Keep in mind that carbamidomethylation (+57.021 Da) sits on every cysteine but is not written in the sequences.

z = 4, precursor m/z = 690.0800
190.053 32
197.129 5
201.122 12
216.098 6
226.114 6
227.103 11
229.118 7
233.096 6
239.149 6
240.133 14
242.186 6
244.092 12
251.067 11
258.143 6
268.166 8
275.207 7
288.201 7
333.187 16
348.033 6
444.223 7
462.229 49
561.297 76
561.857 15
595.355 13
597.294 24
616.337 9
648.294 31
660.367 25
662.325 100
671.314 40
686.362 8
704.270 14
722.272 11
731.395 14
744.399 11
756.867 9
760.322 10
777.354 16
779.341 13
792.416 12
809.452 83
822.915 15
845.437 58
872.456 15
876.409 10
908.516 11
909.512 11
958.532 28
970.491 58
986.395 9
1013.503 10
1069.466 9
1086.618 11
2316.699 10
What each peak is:
y3 +TGR: 333.187
y4 +E: 462.229
y5 +V: 561.297
y6 +V: 660.367
y7 +A: 731.395
y8 +N: 845.437
y9 +I: 958.532
y10 +K: 1086.618
y15²⁺: 822.915
b5: 648.294
b6 +M: 779.341
y4-H2O: 444.223
b2-H2O: 239.149
b2-NH3: 240.133
Top hit: KQEDFMTTMDANEEKINAVVETGR via the M+1 peak - very likely, 90%
Modified residues: none
Molecular formula: C114H186N32O43S2
Calculated monoisotopic mass: 2755.2793 Da
Bonds covered: 11 of 23
Protein's organism: Homo sapiens
Stretches of unproven order: K1-F5, T7-M9, D10-E14, T22-R24

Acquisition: This sample is of Homo sapiens origin. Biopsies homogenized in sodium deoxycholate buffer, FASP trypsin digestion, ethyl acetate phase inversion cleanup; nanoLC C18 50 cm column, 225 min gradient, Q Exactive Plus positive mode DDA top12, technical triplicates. Experimental condition: material: colon mucosa biopsy (sigmoid); clinical group: ulcerative colitis (non-inflamed tissue); method: nanoLC C18, Q Exactive Plus, positive DDA, label-free. Protein digestion was performed with trypsin. The peptide ions were fragmented by HCD.